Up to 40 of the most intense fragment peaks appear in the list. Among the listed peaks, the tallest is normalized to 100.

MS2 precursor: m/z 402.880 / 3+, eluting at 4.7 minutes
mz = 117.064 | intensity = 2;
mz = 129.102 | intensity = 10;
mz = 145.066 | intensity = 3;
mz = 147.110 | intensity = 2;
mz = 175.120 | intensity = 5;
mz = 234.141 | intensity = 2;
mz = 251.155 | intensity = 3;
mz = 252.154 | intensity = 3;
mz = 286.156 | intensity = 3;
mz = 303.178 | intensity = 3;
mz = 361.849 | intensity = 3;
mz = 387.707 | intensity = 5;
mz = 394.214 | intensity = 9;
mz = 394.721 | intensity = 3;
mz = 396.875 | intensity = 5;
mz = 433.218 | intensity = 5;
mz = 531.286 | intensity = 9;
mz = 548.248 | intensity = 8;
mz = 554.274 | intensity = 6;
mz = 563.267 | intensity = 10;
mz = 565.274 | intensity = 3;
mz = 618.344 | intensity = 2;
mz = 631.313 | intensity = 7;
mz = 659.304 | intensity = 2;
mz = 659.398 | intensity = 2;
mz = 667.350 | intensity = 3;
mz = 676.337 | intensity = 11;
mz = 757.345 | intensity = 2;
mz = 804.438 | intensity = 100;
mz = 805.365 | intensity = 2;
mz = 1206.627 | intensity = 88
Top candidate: RFEDKEVQR (firm, 99%)
PTMs: none; Elemental formula: C51H83N17O17; Theoretical neutral mass: 1205.6153 Da; Intensity explained: 18%; Bonds covered: 5 of 8; Residues whose order the peaks leave open: R1-E3, E6-V7
Fragment assignments: 175.120 is y1; 286.156 is y2-NH3; 303.178 is y2; 387.707 is y6^2; 396.875 is parent-H2O^3; 433.218 is b3; 531.286 is y4; 548.248 is b4; 659.304 is b5-NH3; 676.337 is b5

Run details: Sample conditions: organism: Schwanniomyces etchellsii; strain: CECT 11406; material: yeast cells. Peptides were generated by digestion with trypsin. The mass spectrometer used for acquisition was TripleTOF 6600+.